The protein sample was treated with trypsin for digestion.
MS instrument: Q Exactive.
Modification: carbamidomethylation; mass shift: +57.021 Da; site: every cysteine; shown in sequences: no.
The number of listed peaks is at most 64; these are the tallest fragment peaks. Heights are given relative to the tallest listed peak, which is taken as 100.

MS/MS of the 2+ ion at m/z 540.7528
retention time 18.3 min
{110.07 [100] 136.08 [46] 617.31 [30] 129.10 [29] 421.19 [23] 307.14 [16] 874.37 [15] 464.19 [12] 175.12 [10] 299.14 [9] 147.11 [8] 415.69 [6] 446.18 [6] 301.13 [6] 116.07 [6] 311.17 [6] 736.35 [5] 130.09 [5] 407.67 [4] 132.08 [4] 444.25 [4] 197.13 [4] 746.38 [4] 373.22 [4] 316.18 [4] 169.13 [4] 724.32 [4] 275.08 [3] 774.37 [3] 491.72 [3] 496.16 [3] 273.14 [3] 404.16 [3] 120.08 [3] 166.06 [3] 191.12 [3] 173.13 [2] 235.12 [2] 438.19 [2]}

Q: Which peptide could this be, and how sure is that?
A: YYHPVNCK, strong, 95%

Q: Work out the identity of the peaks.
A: 147.11 -> y1 | 307.14 -> y2 | 421.19 -> y3 | 617.31 -> y5 | 464.19 -> b3 | 129.10 -> y1-H2O | 130.09 -> y1-NH3 | 404.16 -> y3-NH3 | 446.18 -> b3-H2O | 299.14 -> a2 | 169.13 -> internal PV-CO | 197.13 -> internal PV | 235.12 -> internal HP | 273.14 -> internal YH-CO | 275.08 -> internal NC | 301.13 -> internal YH | 311.17 -> internal PVN | 110.07 -> imm H | 136.08 -> imm Y

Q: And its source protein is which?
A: Peptidase M16C associated domain-containing protein (HMPREF9195_02076, A0AA87TE74, Treponema medium), residues 212 to 219.

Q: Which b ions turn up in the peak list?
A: b3.

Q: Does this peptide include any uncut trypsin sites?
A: No.